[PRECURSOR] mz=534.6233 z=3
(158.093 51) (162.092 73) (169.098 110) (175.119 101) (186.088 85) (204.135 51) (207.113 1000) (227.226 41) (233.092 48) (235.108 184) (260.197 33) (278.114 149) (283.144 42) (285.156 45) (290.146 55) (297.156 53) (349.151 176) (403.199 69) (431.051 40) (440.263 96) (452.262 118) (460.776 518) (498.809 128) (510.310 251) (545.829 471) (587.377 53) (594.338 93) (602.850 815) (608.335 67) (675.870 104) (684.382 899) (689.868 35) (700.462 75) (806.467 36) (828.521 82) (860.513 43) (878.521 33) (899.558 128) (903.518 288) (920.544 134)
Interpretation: SFYNAVPNLRPAPR
Conf.: 0.99
Next best: none
Modified residues: none | Formula: C73H112N22O19 | Calculated monoisotopic mass: 1600.8474 Da | Precursor error: +0.4 ppm | Explained intensity: 83% | Backbone bonds with an ion: 7 of 13 | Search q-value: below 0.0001 | Protein's organism: Danio rerio | Observed mass: 1600.848 Da | Residues whose order the peaks leave open: S1-F2, P7-R10, P11-P13
Fragment ions:
175.119 → y1
440.263 → y4
920.544 → y8
460.776 → y8^2
510.310 → y9^2
545.829 → y10^2
602.850 → y11^2
684.382 → y12^2
235.108 → b2
158.093 → y1-NH3
806.467 → y7-NH3
903.518 → y8-NH3
452.262 → y8-NH3^2
594.338 → y11-NH3^2
675.870 → y12-NH3^2
207.113 → a2
169.098 → internal PA
186.088 → internal NA
278.114 → internal YN
285.156 → internal NAV
349.151 → internal YNA

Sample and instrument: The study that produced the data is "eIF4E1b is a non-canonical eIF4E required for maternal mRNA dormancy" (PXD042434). The sample material stems from Danio rerio. Digestion protease: trypsin. The spectra were recorded with HCD fragmentation.